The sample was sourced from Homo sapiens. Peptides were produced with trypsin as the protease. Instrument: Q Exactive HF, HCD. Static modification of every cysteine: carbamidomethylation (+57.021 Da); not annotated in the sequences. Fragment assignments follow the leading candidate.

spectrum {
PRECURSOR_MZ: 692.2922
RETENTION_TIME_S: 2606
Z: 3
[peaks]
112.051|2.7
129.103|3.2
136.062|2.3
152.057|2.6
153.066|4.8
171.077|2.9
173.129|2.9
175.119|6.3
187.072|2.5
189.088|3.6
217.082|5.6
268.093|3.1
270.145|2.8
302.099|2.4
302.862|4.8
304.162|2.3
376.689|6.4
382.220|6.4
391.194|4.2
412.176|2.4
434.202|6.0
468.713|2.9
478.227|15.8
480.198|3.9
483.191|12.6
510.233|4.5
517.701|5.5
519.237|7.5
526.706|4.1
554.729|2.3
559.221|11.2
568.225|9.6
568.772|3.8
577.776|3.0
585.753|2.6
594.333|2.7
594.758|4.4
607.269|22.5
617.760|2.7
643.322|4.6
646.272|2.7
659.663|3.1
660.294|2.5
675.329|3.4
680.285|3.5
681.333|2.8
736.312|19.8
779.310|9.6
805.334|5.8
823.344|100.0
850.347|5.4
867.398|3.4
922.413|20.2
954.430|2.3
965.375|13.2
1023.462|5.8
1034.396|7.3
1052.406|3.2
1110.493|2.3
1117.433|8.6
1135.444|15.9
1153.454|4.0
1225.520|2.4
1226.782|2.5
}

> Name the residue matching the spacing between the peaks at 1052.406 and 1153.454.
Measured gap 101.048 versus residue mass 101.048: a match to threonine (T).

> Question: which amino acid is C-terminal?
R, arginine.

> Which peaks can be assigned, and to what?
175.119 = y1, 304.162 = y2, 391.194 = y3, 478.227 = y4, 607.269 = y5, 736.312 = y6, 823.344 = y7, 412.176 = y7^2+, 922.413 = y8, 1023.462 = y9, 1110.493 = y10, 1225.520 = y11, 480.198 = b4, 779.310 = b7, 850.347 = b8, 965.375 = b9, 483.191 = b9^2+, 1052.406 = b10, 526.706 = b10^2+, 1153.454 = b11, 805.334 = y7-H2O, 382.220 = b4-H3PO4, 646.272 = b6-H2O, 681.333 = b7-H3PO4, 376.689 = b8-H3PO4^2+, 867.398 = b9-H3PO4, 434.202 = b9-H3PO4^2+, 954.430 = b10-H3PO4, 1034.396 = b10-H2O, 517.701 = b10-H2O^2+, 1135.444 = b11-H2O, 568.225 = b11-H2O^2+, 577.776 = b12-H3PO4^2+, 617.760 = b12-H2O^2+, 171.077 = int. ST-H2O, 187.072 = int. DA, 189.088 = int. ST, 217.082 = int. SE, 302.099 = int. DAD

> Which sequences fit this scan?
GRVS(ph)PSDADSTVSEESSER (prob. 0.99)